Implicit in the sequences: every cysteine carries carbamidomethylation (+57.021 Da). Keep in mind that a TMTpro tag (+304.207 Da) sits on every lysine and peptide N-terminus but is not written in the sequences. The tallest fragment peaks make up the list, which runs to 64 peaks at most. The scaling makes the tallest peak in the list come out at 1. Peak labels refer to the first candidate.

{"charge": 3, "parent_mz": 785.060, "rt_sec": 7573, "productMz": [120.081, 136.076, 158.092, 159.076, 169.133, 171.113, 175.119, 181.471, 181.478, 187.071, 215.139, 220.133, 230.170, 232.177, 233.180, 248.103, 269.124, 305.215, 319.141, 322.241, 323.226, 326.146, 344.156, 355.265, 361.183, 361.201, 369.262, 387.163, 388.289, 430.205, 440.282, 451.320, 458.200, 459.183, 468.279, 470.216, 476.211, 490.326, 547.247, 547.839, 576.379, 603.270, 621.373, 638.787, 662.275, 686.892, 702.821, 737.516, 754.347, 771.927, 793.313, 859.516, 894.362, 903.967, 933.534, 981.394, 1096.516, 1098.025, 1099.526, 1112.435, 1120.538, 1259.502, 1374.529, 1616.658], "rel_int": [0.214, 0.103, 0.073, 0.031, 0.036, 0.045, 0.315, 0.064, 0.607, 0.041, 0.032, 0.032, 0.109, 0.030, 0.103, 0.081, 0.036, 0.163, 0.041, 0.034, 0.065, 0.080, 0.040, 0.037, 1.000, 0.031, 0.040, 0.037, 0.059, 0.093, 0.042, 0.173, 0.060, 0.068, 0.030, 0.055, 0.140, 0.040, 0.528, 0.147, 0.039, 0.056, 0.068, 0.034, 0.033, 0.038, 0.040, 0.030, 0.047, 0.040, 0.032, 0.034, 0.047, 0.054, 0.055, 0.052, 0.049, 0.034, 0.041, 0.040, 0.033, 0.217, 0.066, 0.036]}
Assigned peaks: y1 = 175.119; y3 = 361.183; y4 = 476.211; y5 = 547.247; y6 = 662.275; y7 = 793.313; y8 = 894.362; y9 = 981.394; y10 = 1112.435; y11 = 1259.502; y12 = 1374.529; y14 = 1616.658; b1 = 737.516; b1++ = 369.262; b3++ = 490.326; b4++ = 547.839; b5++ = 621.373; b6++ = 686.892; b10++ = 903.967; y1-NH3 = 158.092; y3-NH3 = 344.156; y4-H2O = 458.200; y4-NH3 = 459.183; b8-H2O++ = 771.927; internal DA-CO = 159.076; internal DA = 187.071; Imm-F = 120.081; whole tag = 305.215
Likeliest peptide: KLEDFMSTMDAN[Deamidated]GER
How sure: near certain
Mods: deamidation on N12
Molecular formula: C87[13C]14H163N21[15N]4O34S2
Share of listed intensity explained: 59%
Bonds covered: 12 of 14
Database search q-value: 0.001

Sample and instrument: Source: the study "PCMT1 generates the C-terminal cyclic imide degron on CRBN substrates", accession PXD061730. Species in the dataset: Homo sapiens and Mus musculus. Sample details: run type: fraction series; material: hippocampus; tmt channels: wild type and Crbn knockout mice (4 each); fraction: 7. Protein digestion was performed with trypsin. For these measurements the instrument was Orbitrap Eclipse and fragmentation was done by HCD.